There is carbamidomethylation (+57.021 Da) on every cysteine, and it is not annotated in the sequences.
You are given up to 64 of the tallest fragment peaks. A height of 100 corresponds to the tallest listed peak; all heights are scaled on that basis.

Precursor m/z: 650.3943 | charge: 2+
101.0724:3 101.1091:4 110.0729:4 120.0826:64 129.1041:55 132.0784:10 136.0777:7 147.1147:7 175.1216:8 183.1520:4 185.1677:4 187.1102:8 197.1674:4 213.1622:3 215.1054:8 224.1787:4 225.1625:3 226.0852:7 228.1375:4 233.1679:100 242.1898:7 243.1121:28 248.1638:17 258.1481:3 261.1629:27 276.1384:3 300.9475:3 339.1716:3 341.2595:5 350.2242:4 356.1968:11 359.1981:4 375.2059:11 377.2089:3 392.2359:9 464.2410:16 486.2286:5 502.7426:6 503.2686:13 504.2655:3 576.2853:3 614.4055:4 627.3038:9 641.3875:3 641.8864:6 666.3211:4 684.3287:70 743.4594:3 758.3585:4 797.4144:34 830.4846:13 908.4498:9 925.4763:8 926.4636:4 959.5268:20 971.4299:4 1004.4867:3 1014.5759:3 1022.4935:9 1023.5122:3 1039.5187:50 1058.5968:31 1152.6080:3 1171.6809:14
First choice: KLVESENIVLR, probability 90%
Bonds covered: 6 of 10; Protein match: Uncharacterized protein (RAK27_16430, A0AAW9K386); Position in protein: 420-430; Organism: Carnobacterium maltaromaticum; Neutral mass: 1298.774 Da; Order taken from the database: S5-E6, N7-L10
Fragment matches:
101.1091  a1+
175.1216  y1+
224.1787  b2-H2O+
225.1625  b2-NH3+
242.1898  b2+
341.2595  b3+
614.4055  y5+
641.3875  prec-H2O++
641.8864  prec-NH3++
830.4846  y7+
959.5268  y8+
1058.5968  y9+
1171.6809  y10+

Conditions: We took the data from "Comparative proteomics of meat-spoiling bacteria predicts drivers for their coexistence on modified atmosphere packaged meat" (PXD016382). Sample details: material: bacterial cells; medium: meat simulation medium; time: exponential growth phase. Peptides were produced with trypsin as the protease. The mass spectrometer used was Q Exactive HF-X, with HCD as the fragmentation method.